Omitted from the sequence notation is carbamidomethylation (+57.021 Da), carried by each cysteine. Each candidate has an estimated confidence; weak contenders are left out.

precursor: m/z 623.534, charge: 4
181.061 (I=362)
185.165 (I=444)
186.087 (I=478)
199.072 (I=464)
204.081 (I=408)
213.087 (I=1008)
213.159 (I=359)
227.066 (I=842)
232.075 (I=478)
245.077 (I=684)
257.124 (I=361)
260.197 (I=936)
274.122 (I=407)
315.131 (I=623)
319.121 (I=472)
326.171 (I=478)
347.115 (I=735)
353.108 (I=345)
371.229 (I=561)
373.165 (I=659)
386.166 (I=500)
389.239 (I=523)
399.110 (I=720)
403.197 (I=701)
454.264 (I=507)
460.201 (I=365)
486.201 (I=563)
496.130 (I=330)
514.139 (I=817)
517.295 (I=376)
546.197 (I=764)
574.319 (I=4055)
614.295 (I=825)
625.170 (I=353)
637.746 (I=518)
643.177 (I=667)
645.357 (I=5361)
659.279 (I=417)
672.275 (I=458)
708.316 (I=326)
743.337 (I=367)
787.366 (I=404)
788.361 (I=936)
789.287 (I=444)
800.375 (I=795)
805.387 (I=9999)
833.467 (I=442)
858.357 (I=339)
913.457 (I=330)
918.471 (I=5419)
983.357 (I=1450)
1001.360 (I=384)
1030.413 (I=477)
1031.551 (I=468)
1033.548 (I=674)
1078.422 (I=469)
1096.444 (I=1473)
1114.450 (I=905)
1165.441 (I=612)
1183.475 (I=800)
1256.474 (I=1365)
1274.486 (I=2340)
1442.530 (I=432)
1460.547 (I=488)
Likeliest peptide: EDGDDEKPDICWLLCAGQELK - 99%
Mods: only the fixed ones; Formula: C105H163N27O39S2; Explained intensity: 79%; Bonds covered: 13 of 20
Peak annotations: 186.087 GQ internal, 204.081 CA-CO internal, 213.087 PD internal, 227.066 b2-H2O, 232.075 CA internal, 245.077 b2, 257.124 AGQ internal, 260.197 y2, 274.122 IC internal, 315.131 GQE internal, 319.121 CW-CO internal, 326.171 PDI internal, 347.115 CW internal, 371.229 y3-H2O, 386.166 AGQE internal, 389.239 y3, 399.110 b4-H2O, 403.197 y7^2+, 454.264 KPDI internal, 460.201 ICW internal, 486.201 PDIC internal, 514.139 b5-H2O, 517.295 y4, 574.319 y5, 637.746 b11^2+, 643.177 b6-H2O, 645.357 y6, 788.361 y7-NH3, 789.287 b7, 805.387 y7, 918.471 y8, 983.357 b9-H2O, 1001.360 b9, 1031.551 y9, 1096.444 b10-H2O, 1114.450 b10, 1256.474 b11-H2O, 1274.486 b11

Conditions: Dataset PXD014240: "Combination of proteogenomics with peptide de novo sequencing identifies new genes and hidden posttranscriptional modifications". The biological material was derived from Sordaria macrospora. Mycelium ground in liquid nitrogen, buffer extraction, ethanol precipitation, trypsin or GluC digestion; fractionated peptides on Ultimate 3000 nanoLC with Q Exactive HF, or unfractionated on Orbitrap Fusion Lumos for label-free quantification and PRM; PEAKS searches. Proteins were cut into peptides with trypsin.